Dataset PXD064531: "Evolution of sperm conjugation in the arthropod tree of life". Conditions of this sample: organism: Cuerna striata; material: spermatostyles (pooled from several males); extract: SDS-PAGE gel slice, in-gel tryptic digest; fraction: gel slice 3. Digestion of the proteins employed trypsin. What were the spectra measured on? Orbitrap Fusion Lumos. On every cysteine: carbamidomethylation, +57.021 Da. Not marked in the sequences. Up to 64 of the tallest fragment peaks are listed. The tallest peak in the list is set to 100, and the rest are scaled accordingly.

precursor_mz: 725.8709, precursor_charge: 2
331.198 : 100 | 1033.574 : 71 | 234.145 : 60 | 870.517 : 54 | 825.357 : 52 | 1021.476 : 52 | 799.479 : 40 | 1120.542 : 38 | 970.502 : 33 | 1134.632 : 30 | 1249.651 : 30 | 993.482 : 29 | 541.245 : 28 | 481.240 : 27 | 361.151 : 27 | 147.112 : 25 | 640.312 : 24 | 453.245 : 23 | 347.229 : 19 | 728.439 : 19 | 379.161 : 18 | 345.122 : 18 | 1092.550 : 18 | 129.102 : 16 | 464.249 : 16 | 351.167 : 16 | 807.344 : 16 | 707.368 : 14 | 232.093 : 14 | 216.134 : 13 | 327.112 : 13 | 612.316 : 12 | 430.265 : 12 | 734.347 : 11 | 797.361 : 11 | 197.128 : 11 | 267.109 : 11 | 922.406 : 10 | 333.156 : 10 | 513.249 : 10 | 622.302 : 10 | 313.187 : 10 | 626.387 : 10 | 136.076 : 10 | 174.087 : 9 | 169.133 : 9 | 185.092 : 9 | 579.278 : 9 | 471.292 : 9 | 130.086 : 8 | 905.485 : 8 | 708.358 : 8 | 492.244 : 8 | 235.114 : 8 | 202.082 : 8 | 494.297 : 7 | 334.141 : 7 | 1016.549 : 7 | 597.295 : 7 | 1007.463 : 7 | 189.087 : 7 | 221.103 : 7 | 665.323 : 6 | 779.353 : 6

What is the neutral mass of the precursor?
The expression (m/z − 1.00728) × 2 evaluates to 1449.727 Da.

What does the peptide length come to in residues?
It contains 13 residues.

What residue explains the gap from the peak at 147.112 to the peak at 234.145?
A residue mass of 87.032, that of serine (S), matches the observed gap of 87.033.

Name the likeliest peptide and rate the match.
1) ITEHPSCPVVPSK (0.99)

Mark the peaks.
331.198: y3 | 234.145: y2 | 825.357: b7 | 1021.476: b9 | 1120.542: b10 | 970.502: y9 | 993.482: a9 | 541.245: int(PSCPV) | 481.240: b4 | 147.112: y1 | 640.312: int(PSCPVV) | 453.245: a4 | 345.122: int(PSC) | 1092.550: a10 | 129.102: y1-H2O | 807.344: b7-H2O | 216.134: y2-H2O | 327.112: int(PSC-H2O) | 430.265: y4 | 797.361: a7 | 197.128: b2-H2O | 922.406: b8 | 313.187: y3-H2O | 626.387: y6 | 130.086: y1-NH3 | 665.323: b6

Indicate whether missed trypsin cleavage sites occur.
Zero missed sites.

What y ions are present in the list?
y1, y2, y3, y4, y6 and y9.

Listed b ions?
b4, b6, b7, b8, b9 and b10.

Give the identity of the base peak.
The ion observed at m/z 331.198 is y3. It represents the last 3 residues (PSK), charge 1+.